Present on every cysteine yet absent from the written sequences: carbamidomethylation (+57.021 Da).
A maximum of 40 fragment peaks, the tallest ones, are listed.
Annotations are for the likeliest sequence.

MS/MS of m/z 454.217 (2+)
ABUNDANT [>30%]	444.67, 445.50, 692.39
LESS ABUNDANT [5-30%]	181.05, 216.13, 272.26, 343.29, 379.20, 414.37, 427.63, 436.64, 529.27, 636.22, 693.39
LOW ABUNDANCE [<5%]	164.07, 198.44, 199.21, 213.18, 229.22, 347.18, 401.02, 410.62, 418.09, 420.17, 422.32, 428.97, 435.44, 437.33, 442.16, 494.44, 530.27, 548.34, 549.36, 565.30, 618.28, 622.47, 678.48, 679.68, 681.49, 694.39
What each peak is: 272.26: y2; 343.29: y3; 414.37: y4; 529.27: y5; 692.39: y6; 216.13: b2; 379.20: b3; 565.30: b5; 636.22: b6; 199.21: b2-NH3; 618.28: b6-H2O; 445.50: precursor-H2O++; 530.27: y5 M+1; 693.39: y6 M+1
Ranking:
- SQYDAAPR: near certain
Formula: C38H58N12O14 | Monoisotopic mass: 906.4195 Da | Intensity explained: 69% | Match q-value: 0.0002

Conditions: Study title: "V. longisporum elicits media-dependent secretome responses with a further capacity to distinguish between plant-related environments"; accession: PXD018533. The sample under study is from Verticillium longisporum. The sample: strain: Vl43; material: culture supernatant (exoproteome); medium: simulated xylem medium; time: 4 days in test medium after 4 days pre-culture. The proteins were cleaved with trypsin. The fragmentation method was CID, and the measurements were made on LTQ Orbitrap Velos. Fragment tolerance: 0.5 m/z.